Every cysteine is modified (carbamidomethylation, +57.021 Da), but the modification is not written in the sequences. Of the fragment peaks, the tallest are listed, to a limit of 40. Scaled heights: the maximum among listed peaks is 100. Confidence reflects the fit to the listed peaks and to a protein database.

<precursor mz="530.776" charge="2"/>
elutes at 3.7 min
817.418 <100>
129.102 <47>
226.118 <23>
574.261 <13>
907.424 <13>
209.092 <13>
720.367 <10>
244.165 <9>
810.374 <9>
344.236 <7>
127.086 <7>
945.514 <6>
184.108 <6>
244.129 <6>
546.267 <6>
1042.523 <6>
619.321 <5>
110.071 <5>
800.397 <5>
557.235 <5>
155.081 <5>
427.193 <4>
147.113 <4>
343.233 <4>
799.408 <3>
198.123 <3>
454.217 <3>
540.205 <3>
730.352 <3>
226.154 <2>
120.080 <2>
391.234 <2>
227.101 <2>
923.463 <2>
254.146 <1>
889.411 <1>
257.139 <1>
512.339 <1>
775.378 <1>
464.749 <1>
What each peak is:
ion	m/z
y1	147.113
y2	244.165
y3	391.234
y5	619.321
y6	720.367
y7	817.418
y8	945.514
b2	244.129
y1-H2O	129.102
y2-H2O	226.154
y7-H2O	799.408
y7-NH3	800.397
y8-NH3²⁺	464.749
b2-H2O	226.118
b2-NH3	227.101
internal PTNN	427.193
internal PTNNF	574.261
F immonium	120.080
Candidates:
1. DKPTNNFPK (prob. 99%)
PTMs: none
Elemental formula: C47H73N13O15
Share of listed intensity explained: 70%
Bond coverage: 7 of 8
Residues whose order the peaks leave open: none

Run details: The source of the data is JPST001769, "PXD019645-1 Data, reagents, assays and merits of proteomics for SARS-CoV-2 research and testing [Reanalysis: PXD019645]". The digesting enzyme was trypsin. The data come from Orbitrap Fusion Lumos.